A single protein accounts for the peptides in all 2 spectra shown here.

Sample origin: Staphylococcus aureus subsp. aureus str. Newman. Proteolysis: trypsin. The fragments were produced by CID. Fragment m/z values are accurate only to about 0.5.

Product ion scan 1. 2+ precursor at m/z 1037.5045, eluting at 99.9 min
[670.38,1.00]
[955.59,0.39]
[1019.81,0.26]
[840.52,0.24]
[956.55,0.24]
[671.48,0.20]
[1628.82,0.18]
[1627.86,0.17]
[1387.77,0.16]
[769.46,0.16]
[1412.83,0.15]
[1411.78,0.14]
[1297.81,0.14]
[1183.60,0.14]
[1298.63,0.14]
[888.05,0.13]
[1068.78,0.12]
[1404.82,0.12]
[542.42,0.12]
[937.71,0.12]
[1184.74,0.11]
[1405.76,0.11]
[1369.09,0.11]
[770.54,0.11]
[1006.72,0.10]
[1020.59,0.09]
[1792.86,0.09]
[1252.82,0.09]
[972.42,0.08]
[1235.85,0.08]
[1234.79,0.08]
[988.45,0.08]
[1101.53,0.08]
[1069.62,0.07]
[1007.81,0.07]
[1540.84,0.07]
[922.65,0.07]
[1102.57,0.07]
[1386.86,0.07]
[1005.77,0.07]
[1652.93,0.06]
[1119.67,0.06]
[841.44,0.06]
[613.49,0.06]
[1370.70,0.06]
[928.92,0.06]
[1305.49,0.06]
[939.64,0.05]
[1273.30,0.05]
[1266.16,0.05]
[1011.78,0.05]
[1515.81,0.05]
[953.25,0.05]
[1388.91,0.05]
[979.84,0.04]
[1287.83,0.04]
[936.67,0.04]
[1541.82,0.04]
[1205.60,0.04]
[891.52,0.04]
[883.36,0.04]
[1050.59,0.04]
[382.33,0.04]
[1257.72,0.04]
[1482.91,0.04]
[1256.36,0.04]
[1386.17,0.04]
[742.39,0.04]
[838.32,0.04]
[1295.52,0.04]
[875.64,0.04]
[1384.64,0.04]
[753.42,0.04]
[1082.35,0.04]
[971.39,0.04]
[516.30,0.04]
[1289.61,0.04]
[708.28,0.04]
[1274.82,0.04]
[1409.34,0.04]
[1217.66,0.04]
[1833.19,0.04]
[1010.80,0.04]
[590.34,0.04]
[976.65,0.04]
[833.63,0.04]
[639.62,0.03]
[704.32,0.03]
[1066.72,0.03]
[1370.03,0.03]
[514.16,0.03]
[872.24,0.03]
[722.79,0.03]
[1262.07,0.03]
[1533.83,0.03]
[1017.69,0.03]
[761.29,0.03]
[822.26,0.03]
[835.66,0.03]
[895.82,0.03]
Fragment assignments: y4 (382.33) | y5 +C[+57.0215] (542.42) | y6 +A (613.49) | y7 +G (670.38) | y8 +V (769.46) | y9 +A (840.52) | y10 +D (955.59) | y11 +I (1068.78) | y12 +D (1183.60) | y13 +N (1297.81) | y14 +N (1411.78) | y15 +E (1540.84) | y16 +S (1627.86) | y17^2 +F (888.05) | b8 (891.52) | b9 +D (1006.72) | b10 +I (1119.67) | b11 +D (1234.79) | b13 +AV (1404.82) | y11-18 (1050.59) | b5-18 (516.30) | b9-18 (988.45) | b10-18 (1101.53) | b11-17 (1217.66) | b12-18 (1287.83) | b13-18 (1386.86) | b13-17 (1387.77) | b15-17 (1515.81) | y18^2 or y10-18 (937.71) | y7+i (671.48) | y9+i (841.44) | y10+i (956.55) | b9+i (1007.81) | y11+i (1069.62) | y12+i (1184.74) | y13+i (1298.63) | b13-17+i (1388.91) | b13+i (1405.76) | y14+i (1412.83) | y15+i (1541.82) | y16+i (1628.82)
Candidate: ISVFSENNDIDAVGAC[+57.0215]VGAK[+8.0142]
Confidence in the match: 0.99

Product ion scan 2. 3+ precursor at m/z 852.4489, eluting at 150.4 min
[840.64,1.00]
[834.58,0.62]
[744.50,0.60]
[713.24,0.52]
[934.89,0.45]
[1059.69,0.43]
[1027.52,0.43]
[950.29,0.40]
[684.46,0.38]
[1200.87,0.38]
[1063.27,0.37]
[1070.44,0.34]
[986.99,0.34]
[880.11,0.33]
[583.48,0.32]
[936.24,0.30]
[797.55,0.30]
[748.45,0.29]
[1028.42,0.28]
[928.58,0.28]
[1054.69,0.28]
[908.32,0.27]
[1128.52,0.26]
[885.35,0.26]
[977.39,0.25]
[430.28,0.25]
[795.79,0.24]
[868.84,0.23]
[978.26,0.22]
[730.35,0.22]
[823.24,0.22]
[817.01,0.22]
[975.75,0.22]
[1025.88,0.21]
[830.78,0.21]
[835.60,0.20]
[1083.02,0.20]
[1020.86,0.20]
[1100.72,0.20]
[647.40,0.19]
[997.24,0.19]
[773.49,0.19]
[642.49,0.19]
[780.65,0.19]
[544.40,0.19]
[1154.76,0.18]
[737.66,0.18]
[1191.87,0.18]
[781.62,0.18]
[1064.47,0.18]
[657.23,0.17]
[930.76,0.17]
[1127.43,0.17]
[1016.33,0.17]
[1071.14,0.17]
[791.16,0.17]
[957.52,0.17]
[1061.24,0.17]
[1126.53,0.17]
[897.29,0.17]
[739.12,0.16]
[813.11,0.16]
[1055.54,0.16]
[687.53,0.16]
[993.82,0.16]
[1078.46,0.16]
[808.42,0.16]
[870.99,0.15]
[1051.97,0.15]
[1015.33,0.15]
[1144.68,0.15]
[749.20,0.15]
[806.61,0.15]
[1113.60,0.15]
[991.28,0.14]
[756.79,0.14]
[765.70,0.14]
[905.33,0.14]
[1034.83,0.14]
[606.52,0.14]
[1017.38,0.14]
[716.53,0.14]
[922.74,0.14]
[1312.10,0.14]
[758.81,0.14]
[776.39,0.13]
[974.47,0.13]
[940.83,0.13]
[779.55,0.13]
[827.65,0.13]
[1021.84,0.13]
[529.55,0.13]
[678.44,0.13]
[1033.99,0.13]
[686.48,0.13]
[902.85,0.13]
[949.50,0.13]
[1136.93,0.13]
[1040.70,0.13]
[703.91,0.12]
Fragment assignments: y5 (583.48) | y6 +T (684.46) | y7 +L (797.55) | y10 +EDI (1154.76) | y17^2 (1027.52) | y18^2 +F (1100.72) | b14^2 (880.11) | b16^2 +LT (986.99) | b18-18^2 (1063.27)
Candidate: EILFEEFIDK[+8.0142]EEDILTGIIDR[+10.0083]
Confidence in the match: 0.99

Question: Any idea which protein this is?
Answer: Transcription termination/antitermination protein NusA (nusA, A0A0H3K8E2).

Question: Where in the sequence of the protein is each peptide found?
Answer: EILFEEFIDKEEDILTGIIDR (125-145), ISVFSENNDIDAVGACVGAK (236-255).

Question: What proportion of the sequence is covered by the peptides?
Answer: The sequence coverage is 41 of 391 residues, equal to 10%.